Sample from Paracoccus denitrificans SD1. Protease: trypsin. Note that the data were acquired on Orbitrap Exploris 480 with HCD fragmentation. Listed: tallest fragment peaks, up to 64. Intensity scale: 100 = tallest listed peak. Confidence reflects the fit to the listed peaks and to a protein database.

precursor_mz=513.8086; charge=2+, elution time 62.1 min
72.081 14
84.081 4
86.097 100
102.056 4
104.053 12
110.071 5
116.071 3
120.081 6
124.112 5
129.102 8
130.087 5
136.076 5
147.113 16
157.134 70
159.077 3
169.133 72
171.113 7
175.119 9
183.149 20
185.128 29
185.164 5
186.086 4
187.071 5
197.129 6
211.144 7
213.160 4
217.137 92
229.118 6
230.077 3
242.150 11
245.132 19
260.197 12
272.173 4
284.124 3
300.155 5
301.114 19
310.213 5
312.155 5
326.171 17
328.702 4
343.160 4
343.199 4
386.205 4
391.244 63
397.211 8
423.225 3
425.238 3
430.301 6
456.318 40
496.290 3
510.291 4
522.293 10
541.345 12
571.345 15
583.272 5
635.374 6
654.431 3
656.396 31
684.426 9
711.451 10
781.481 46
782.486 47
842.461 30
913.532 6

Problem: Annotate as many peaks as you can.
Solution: 175.119: y1 +R, 272.173: y2 +P, 541.345: y5 +GVI, 654.431: y6 +L, 711.451: y7 +G, 782.486: y8 +A, 913.532: y9 +M, 245.132: b2 +IM, 217.137: a2, 242.150: AGL internal, 310.213: VIP internal, 72.081: immonium V, 86.097: immonium L/I, 104.053: immonium M

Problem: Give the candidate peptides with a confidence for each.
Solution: IMAGLGVIPR (95%)
Probable second peptide in the scan: IMPIDPVLK, charge 2, m/z 513.31; its peaks: 147.113: y1, 260.197: y2, 456.318: y4, 571.345: y5, 684.426: y6, 781.481: y7